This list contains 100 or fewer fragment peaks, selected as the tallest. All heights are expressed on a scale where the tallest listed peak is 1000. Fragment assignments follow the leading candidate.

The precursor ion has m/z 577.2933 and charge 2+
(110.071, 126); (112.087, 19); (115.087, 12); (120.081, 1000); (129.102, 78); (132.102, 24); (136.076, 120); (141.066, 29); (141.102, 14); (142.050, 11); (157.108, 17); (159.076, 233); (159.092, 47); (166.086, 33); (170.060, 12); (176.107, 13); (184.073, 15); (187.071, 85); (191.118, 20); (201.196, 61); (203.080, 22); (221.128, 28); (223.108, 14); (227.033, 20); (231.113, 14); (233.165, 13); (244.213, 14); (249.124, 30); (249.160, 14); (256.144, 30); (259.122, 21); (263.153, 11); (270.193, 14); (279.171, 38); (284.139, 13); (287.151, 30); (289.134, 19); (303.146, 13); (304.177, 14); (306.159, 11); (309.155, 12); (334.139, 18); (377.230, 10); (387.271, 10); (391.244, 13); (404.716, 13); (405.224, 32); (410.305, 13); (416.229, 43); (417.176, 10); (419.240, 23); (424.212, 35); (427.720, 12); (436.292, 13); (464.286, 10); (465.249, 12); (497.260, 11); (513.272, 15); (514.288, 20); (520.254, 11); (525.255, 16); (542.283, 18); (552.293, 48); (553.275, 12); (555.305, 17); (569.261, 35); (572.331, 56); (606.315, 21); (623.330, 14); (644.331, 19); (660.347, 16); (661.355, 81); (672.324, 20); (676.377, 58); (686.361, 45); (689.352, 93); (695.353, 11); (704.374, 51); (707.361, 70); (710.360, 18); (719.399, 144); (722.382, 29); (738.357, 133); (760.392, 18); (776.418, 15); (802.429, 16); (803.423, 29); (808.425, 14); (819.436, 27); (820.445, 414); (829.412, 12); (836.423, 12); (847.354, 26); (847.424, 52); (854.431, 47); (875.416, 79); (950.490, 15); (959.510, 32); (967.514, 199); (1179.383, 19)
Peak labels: [(132.102, "y1"), (279.171, "y2"), (416.229, "y3"), (572.331, "y4"), (719.399, "y5"), (820.445, "y6"), (967.514, "y7"), (187.071, "b2"), (334.139, "b3"), (738.357, "b6"), (875.416, "b7"), (555.305, "y4-NH3"), (802.429, "y6-H2O"), (803.423, "y6-NH3"), (950.490, "y7-NH3"), (417.176, "b4-H2O"), (159.076, "a2"), (710.360, "a6"), (847.424, "a7"), (221.128, "internal-FT-CO"), (231.113, "internal-FT-H2O"), (249.124, "internal-FT"), (304.177, "internal-FR"), (405.224, "internal-TFR"), (542.283, "internal-TFRH"), (552.293, "internal-FTFR"), (110.071, "immonium H"), (112.087, "immonium R-NH3"), (120.081, "immonium F")]
Best candidate: DAFTFRHFL, probability 99%
Calculated mass: 1152.5716 Da
Explained intensity: 62%
Bonds covered: 7 of 8
Observed mass: 1152.572 Da

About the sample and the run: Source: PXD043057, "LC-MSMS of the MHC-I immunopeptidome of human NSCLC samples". Origin (species): Homo sapiens. Recorded for this sample: material: lung tumor tissue; clinical group: non-small cell lung carcinoma; extract: MHC class I immunoprecipitation (W6/32), eluted peptides. No protease digestion was performed before the peptides were measured. The peptides were measured on orbitrap.